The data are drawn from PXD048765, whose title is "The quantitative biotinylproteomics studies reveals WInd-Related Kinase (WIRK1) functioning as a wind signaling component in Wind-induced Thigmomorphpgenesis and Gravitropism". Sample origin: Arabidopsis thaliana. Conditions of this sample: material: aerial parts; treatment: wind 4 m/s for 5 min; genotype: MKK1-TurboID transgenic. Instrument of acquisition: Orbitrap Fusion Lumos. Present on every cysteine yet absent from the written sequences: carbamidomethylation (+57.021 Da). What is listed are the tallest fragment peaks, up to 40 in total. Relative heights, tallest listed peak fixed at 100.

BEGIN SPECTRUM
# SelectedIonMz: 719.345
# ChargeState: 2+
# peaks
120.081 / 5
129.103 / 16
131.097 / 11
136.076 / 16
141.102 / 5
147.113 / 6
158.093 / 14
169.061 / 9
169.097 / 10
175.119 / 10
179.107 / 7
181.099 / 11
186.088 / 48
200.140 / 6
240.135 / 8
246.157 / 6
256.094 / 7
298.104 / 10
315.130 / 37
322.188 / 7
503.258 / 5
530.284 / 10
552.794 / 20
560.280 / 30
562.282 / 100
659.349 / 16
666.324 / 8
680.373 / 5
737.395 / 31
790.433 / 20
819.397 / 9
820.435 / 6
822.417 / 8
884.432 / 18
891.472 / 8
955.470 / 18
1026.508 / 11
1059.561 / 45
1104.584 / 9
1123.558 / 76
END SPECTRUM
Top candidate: NAEPAAM[Oxidation]GGTSIFR [confident, 99%]
PTMs: oxidation on M7
Calculated monoisotopic mass: 1436.6718 Da
Cleavages seen: 9 of 13
Protein: Protein MODIFIER OF SNC1 1 (MOS1, Q9SB63)
Order not fixed by the main ion series: N1-A2, G9-I12
Matched peaks: y1 (175.119) | y2 (322.188) | y6 (680.373) | y7 (737.395) | y8 (884.432) | y9 (955.470) | y10 (1026.508) | y11 (1123.558) | y11^2 (562.282) | b2 (186.088) | b3 (315.130) | y8-CH4SO (820.435) | y9-CH4SO (891.472) | y11-CH4SO (1059.561) | y11-CH4SO^2 (530.284) | b2-NH3 (169.061) | b3-NH3 (298.104) | a2 (158.093) | PA-CO internal (141.102) | PA internal (169.097) | PAA internal (240.135) | immonium F (120.081)